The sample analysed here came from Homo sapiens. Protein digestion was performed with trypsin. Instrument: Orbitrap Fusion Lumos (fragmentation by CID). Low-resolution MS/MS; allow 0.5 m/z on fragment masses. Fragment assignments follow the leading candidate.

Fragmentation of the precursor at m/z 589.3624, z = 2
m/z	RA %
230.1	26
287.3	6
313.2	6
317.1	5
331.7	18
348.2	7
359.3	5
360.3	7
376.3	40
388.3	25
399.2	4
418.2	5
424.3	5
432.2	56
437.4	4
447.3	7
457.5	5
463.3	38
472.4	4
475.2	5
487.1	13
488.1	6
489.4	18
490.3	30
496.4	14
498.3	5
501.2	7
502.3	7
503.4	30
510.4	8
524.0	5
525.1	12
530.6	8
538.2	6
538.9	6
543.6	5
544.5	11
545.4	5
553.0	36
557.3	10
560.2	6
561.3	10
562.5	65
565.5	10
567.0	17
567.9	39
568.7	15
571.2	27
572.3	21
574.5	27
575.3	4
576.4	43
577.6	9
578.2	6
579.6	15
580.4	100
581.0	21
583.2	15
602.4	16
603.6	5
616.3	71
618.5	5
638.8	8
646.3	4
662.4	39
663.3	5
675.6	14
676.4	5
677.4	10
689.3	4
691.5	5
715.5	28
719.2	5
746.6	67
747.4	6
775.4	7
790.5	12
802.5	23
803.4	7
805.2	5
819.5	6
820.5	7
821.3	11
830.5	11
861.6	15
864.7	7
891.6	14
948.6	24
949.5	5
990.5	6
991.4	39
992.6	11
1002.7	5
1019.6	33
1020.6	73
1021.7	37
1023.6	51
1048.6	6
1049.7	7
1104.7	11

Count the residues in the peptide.
Its length is 7 residues.

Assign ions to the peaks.
359.3 y1-NH3
376.3 y1
432.2 b2
463.3 y2
475.2 a3
503.4 b3
576.4 y3
577.6 y3 13C
580.4 precursor-H2O^2
602.4 b4
603.6 b4 13C
675.6 y4
715.5 b5
746.6 y5
747.4 y5 13C
802.5 b6
803.4 b6 13C
861.6 y6

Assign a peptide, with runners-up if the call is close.
[TMT6plex]-SDAVLSK[TMT6plex]
Posterior probability: 90%
Competing matches: [TMT6plex]-GTIDVSK[TMT6plex] - 5%
The evidence is split between these peptides.